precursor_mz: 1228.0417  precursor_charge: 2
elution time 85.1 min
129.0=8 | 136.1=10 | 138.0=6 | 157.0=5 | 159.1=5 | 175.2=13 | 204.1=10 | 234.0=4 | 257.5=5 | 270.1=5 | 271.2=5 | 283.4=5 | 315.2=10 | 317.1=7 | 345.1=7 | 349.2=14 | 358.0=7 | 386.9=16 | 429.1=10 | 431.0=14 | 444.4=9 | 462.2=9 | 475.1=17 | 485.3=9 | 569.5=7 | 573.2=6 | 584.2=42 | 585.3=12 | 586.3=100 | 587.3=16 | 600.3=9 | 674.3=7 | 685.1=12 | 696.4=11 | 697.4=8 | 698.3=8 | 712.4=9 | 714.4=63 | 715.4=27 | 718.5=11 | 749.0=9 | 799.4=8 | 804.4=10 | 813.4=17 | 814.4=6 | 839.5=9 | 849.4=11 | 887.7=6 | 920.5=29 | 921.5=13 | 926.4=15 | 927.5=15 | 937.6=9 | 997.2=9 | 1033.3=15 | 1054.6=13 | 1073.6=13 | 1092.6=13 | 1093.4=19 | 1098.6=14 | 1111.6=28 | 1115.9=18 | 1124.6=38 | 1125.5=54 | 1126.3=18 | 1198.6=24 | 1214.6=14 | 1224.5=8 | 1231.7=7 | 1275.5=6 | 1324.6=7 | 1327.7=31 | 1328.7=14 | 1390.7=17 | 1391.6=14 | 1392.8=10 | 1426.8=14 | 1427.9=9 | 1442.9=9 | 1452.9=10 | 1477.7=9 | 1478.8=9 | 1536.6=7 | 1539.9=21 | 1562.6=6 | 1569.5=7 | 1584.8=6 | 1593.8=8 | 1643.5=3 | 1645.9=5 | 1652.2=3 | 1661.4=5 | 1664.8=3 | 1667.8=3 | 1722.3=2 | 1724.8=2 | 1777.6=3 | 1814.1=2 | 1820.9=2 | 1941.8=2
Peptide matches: {"GVQGGDSMMDSPEMIAMQQLSSR": "99%"}
Modified residues: none | Calculated monoisotopic mass: 2454.0648 Da | Protein match: Chromatin remodeling regulator CECR2 (CECR2, Q9BXF3) | Location: 892-914 | Taxon: Homo sapiens | Neutral mass: 2454.069 Da | Order not shown by the fragments: G1-D6, S7-D10, P12-M14
Annotation: [(129.0, "a(2)"), (175.2, "y(1)"), (349.2, "y(3)"), (462.2, "y(4)"), (584.2, "b(7)-NH3"), (585.3, "b(7)-NH3+i"), (714.4, "b(8)-H2O"), (718.5, "y(6)"), (849.4, "y(7)"), (920.5, "y(8)"), (921.5, "y(8)+i"), (1033.3, "y(9)"), (1275.5, "y(11)-H2O"), (1390.7, "y(12)"), (1391.6, "y(12)+i"), (1477.7, "y(13)"), (1478.8, "y(13)+i"), (1941.8, "y(17)")]

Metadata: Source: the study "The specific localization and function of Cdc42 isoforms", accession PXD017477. Biological source: Homo sapiens. Sample details: strain: HEK; material: cell lysate; extract: GFP-Trap immunoprecipitation, on-bead trypsin/LysC digest; time: 2 days after transfection. Protease: trypsin. Mass spectrometer Orbitrap Fusion, fragmentation HCD. Low-resolution MS/MS; allow 0.5 m/z on fragment masses.